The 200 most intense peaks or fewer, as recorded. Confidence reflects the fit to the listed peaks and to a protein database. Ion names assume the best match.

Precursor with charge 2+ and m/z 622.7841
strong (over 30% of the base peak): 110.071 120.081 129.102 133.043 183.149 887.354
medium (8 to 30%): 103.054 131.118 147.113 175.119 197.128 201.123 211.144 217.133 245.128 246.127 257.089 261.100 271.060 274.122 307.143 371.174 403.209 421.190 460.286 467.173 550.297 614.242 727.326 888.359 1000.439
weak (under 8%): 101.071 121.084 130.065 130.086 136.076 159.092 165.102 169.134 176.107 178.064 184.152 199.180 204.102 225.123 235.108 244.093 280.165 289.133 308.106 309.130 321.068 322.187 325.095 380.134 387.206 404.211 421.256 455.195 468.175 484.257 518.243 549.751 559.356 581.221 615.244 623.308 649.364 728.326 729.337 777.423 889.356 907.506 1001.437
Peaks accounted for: y1 +K 147.113 | y2 +C[Carbamidomethyl] 307.143 | y3 +C[Carbamidomethyl] 467.173 | y4 +F 614.242 | y5 +L 727.326 | y6 +C[Carbamidomethyl] 887.354 | y7 +I 1000.439 | b2 +FP 245.128 | b4 +IC[Carbamidomethyl] 518.243 | y1-H2O 129.102 | y1-NH3 130.086 | y2-H2O 289.133 | a2 217.133 | int PIC[Carbamidomethyl] 371.174 | int IC[Carbamidomethyl]L 387.206 | int C[Carbamidomethyl]LF 421.190 | int PIC[Carbamidomethyl]L 484.257 | int C[Carbamidomethyl]LFC[Carbamidomethyl] 581.221 | Imm-F 120.081 | Imm-C(cam) 133.043 | Imm-F isotope 121.084 | y3 isotope 468.175 | y4 isotope 615.244 | y5 isotope 728.326 | y6 isotope 888.359 | y6 2nd isotope 889.356 | y7 isotope 1001.437
First choice: FPIC[Carbamidomethyl]LFC[Carbamidomethyl]C[Carbamidomethyl]K
Match confidence: 99%
Also possible: none found
Formula: C56H85N13O13S3 | Theoretical neutral mass: 1243.5552 Da | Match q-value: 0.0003 | Termini: one end was not made by the enzyme

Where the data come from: The analysed material came from Rattus norvegicus. Experimental condition: method: nanoLC-MS/MS, data-dependent acquisition, label-free. The protease used was trypsin.